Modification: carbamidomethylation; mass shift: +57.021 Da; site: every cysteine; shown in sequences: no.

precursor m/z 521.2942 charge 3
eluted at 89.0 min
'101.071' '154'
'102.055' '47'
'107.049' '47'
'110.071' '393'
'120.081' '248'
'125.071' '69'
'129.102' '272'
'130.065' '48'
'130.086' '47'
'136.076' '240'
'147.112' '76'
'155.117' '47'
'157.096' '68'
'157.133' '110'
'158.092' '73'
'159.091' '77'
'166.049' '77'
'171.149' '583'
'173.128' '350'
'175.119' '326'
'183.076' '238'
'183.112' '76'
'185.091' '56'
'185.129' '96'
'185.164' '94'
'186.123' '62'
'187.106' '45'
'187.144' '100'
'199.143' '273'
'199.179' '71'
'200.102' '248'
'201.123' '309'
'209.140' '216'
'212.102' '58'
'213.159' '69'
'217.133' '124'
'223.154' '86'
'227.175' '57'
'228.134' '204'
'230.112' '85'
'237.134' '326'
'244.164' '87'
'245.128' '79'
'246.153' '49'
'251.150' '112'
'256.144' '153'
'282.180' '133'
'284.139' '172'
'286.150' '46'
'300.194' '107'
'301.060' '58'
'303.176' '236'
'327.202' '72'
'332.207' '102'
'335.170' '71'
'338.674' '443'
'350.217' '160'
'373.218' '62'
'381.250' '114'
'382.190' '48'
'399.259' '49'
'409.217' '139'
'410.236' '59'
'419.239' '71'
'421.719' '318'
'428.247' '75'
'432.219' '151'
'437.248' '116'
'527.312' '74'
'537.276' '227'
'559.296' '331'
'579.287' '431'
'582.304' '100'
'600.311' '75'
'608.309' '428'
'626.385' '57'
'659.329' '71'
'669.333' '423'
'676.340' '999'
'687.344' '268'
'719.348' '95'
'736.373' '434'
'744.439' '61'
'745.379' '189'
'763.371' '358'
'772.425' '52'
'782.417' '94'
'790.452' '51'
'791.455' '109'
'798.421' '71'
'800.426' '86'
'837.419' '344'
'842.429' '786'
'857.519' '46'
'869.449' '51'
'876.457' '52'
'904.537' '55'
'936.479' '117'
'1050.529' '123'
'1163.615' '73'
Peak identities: 171.149 a2+ | 736.373 y6+ | 608.309 y5+ | 837.419 y7+ | 175.119 y1+ | 199.143 b2+ | 136.076 imm(Y) | 537.276 y4+ | 101.071 imm(Q) | 409.217 y3+ | 282.180 b3-H2O+ | 1050.529 y9+ | 936.479 y8+ | 381.250 b4-H2O+ | 300.194 b3+ | 582.304 y10++ | 719.348 y6-NH3+ | 428.247 internal TVLN | 158.092 y1-NH3+ | 1163.615 y10+ | 327.202 internal VLN | 626.385 b6+ | 399.259 b4+ | 246.153 y2+
Ranking:
- VVTVLNVTQAQYAR (99%)
Modifications: none
Elemental formula: C69H116N20O21
Calculated mass: 1560.8624 Da
Precursor mass error: -1.0 ppm
Explained intensity: 27%
Bond coverage: 12 of 13
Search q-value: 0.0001
From protein: Unconventional myosin-Ia (Myo1a, O88329)
Protein positions: 329-342
Organism: Mus musculus
Stretches of unproven order: none
Likely also present: HVISYSLSPFEQR (3+, m/z 521.60): 237.134 b2+ | 303.176 y2+ | 350.217 b3+ | 432.219 y3+ | 437.248 b4+ | 579.287 y4+ | 600.311 b5+ | 676.340 y5+ | 687.344 b6+ | 763.371 y6+ | 800.426 b7+ | 876.457 y7+

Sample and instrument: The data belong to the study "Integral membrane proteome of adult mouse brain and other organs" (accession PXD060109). Organism of origin: Mus musculus. Sample conditions: genotype: wild type; material: intestine; extract: integral membrane fraction (carbonate-extracted); time: adult. Cleaved with trypsin.